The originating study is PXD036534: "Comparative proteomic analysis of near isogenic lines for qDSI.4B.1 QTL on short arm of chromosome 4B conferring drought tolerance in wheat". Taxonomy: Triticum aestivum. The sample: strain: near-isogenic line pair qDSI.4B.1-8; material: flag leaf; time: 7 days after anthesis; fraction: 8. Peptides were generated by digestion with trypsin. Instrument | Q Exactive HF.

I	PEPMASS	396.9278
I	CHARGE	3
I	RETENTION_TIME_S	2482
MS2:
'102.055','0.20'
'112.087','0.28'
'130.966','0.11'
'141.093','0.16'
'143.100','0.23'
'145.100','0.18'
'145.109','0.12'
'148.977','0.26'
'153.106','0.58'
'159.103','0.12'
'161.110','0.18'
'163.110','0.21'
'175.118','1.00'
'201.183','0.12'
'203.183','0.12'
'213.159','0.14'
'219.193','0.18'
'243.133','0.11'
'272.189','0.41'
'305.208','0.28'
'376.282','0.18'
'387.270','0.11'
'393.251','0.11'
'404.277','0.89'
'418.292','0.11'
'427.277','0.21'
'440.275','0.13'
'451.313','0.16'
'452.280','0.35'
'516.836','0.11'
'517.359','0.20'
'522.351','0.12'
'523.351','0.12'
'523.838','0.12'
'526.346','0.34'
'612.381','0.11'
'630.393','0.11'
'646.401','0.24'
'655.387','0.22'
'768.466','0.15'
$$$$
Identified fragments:
E immonium 102.055
R-NH3 immonium 112.087
y1 175.118
int(VI) 213.159
int(LE) 243.133
y4²⁺ 272.189
whole tag 305.208
a1 376.282
y6²⁺ 393.251
b1 404.277
y3-NH3 427.277
b2 517.359
y4-NH3 526.346
b3 646.401
y5-NH3 655.387
y6-NH3 768.466
Proposed sequence: [+304.2054]-VLEVIRR
Probability correct: 80%
Lower-ranked matches: [+304.2054]-VIEVLRR (confidence 5%); [+304.2054]-VLEVLRR (confidence 5%)
These differ only by I and L, which have the same mass.